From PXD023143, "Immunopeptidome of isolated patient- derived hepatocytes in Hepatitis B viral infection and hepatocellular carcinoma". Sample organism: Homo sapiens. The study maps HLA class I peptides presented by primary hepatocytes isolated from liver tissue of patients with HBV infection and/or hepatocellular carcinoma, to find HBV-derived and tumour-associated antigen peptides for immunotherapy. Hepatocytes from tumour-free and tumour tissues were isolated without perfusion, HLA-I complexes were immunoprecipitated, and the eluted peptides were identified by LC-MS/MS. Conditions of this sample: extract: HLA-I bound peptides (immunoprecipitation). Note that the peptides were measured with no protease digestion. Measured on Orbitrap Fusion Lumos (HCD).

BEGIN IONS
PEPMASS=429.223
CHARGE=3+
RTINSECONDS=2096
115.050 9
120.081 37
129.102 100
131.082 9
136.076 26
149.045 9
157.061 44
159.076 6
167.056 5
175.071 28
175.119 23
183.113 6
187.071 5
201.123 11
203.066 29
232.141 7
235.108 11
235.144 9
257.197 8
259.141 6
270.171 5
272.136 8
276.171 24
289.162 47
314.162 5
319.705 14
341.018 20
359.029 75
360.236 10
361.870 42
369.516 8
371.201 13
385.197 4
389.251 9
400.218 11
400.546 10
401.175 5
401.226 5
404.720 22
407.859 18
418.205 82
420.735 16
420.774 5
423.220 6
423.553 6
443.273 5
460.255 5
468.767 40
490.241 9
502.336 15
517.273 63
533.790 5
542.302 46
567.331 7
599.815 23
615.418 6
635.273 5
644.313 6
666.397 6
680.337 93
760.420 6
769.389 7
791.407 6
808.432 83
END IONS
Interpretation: SDFKKYVENR, 0.99
Modifications: none | Theoretical neutral mass: 1284.6463 Da | Order taken from the database: none
Interpreted peaks: 120.08 = F immonium; 136.08 = Y immonium; 175.07 = a2; 175.12 = y1; 203.07 = b2; 257.20 = int(KK); 259.14 = y4^2+; 272.14 = y2-NH3; 276.17 = int(FK); 289.16 = y2; 361.87 = y8^3+; 385.20 = b6^2+; 401.18 = y3-NH3; 404.72 = y6^2+; 418.21 = y3; 423.22 = p-H2O^3+; 423.55 = p-H2O^3+ 13C; 460.26 = y7-NH3^2+; 468.77 = y7^2+; 517.27 = y4; 533.79 = y8-NH3^2+; 542.30 = y8^2+; 567.33 = int(FKKY); 599.82 = y9^2+; 680.34 = y5; 769.39 = b6; 791.41 = y6-NH3; 808.43 = y6